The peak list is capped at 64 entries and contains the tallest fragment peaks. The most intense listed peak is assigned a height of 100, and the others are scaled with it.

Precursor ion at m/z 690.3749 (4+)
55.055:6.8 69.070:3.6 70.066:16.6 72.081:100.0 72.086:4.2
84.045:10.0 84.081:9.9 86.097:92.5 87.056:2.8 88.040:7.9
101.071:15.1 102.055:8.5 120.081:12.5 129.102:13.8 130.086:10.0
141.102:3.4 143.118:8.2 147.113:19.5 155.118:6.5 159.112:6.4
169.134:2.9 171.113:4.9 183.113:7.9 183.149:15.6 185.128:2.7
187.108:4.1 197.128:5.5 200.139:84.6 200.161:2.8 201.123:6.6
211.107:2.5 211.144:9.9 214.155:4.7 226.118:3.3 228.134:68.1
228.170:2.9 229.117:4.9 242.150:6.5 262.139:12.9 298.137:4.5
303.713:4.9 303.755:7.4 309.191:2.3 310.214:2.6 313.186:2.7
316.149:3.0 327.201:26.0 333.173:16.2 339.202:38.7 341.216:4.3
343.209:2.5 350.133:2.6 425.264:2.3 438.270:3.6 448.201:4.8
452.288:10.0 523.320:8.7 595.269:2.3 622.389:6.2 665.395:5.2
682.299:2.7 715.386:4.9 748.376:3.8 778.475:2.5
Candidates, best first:
- NIVPIQIAVESVVSRPQFVSFDADK | probable, 90%
Formula: C125H200N32O38 | Calculated mass: 2757.4701 Da | Error: +0.1 ppm | Bonds covered: 11 of 24 | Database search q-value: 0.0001 | Species: Fructobacillus tropaeoli | Residues whose order the peaks leave open: N1-I2, P4-Q6, A8-V12, V13-V19
Fragment annotation:
70.07,Imm-P
72.08,Imm-V
84.05,Imm-E-H2O
84.08,Imm-K-NH3
86.10,Imm-L/I
87.06,a1
88.04,Imm-D
101.07,Imm-Q
102.06,Imm-E
120.08,Imm-F
129.10,y1-H2O
130.09,y1-NH3
143.12,AV-CO internal
147.11,y1
159.11,SV-CO internal
169.13,VP-CO internal
171.11,AV internal
183.15,PI-CO internal
185.13,IA internal
187.11,SV internal
197.13,VP internal
200.14,a2
201.12,VE-CO internal
211.11,b2-NH3
211.14,PI internal
214.16,IQ-CO internal
226.12,PQ internal
228.13,b2
229.12,VE internal
242.15,IQ internal
262.14,y2
298.14,y5²⁺
309.19,b3-H2O
310.21,IVP internal
313.19,QIA internal
316.15,y3-NH3
327.20,b3
333.17,y3
339.20,PIQ internal
343.21,VSR internal
350.13,SFD internal
438.27,VPIQ internal
448.20,y4
523.32,PIQIA internal
595.27,y5
622.39,PIQIAV internal
665.40,b6
682.30,y6
748.38,y13²⁺
778.48,b7

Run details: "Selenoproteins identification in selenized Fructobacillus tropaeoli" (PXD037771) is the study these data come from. Origin (species): Fructobacillus tropaeoli. Sample conditions: strain: CRL 2034; material: cell-free extract; medium: MRSf; time: 24 h growth; extract: size-exclusion chromatography selenium peak fraction, trypsin digest. Peptides were produced with trypsin as the protease. Acquisition: HCD on Q Exactive HF.